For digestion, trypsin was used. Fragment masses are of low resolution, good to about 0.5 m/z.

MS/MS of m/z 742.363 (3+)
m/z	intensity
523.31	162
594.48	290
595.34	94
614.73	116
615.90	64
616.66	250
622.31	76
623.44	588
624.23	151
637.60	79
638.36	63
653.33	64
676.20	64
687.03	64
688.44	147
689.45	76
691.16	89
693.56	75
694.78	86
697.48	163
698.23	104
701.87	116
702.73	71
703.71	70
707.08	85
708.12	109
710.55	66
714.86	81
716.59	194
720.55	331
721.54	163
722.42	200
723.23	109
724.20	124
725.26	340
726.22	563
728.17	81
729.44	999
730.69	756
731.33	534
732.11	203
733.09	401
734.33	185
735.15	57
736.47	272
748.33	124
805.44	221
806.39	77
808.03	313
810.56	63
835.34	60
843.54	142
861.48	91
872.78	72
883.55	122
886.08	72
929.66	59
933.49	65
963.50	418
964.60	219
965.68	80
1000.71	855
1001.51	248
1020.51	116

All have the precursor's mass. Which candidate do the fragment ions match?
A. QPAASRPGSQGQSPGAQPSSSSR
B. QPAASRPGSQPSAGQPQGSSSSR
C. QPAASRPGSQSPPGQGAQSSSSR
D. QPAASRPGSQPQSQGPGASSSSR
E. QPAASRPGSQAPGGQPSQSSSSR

Choice D, QPAASRPGSQPQSQGPGASSSSR.

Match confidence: 0.99
Labelled peaks:
523.31  y5
594.48  y6 or b12-18^2
623.44  y13^2
736.47  p-18^3
748.33  y8
805.44  y9
806.39  y9 M+1
808.03  y17^2
886.08  y18^2
929.66  y19^2
933.49  y10
1000.71  y21^2
1020.51  y11